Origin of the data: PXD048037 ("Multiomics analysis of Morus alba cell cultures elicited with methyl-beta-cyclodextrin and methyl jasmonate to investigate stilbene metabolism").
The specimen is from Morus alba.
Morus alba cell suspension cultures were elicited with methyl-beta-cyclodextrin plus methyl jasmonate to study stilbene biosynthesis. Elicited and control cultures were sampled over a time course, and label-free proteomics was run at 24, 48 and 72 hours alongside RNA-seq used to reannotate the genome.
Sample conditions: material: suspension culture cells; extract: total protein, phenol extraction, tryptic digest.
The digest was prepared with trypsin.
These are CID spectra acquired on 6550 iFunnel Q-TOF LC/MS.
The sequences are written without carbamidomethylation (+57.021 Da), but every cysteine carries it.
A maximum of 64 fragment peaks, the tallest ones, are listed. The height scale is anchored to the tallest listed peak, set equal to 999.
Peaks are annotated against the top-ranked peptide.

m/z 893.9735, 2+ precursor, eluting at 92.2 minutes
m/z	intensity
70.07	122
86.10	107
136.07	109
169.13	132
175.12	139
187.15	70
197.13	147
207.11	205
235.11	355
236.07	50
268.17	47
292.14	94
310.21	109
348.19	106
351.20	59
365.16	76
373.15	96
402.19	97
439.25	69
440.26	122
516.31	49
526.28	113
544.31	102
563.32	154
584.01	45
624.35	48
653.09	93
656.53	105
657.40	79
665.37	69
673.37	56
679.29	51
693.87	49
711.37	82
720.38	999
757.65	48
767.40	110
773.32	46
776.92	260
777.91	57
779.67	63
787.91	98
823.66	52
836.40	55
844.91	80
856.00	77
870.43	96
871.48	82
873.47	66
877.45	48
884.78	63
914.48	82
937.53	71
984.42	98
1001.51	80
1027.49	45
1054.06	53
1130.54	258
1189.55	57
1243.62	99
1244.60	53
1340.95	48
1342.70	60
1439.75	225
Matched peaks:
175.12,y1 +R
563.32,y5
767.40,y7 +GF
914.48,y8 +F
1001.51,y9 +S
1130.54,y10 +E
1243.62,y11 +I
1342.70,y12 +V
1439.75,y13 +P
720.38,y13 2+
776.92,y14 2+ +L
235.11,b2 +AY
348.19,b3 +L
544.31,b5 +PV
657.40,b6 +I
873.47,b8 +ES
711.37,y13-H2O 2+
207.11,a2
169.13,internal PV-CO
197.13,internal PV
439.25,internal PVIE
70.07,immonium P
86.10,immonium L/I
136.07,immonium Y
Peptide: AYLPVIESFGFSSTLR (high, 99%)
Modifications: none
Calculated mass: 1785.9301 Da
Matched intensity: 60%
Observed mass: 1785.932 Da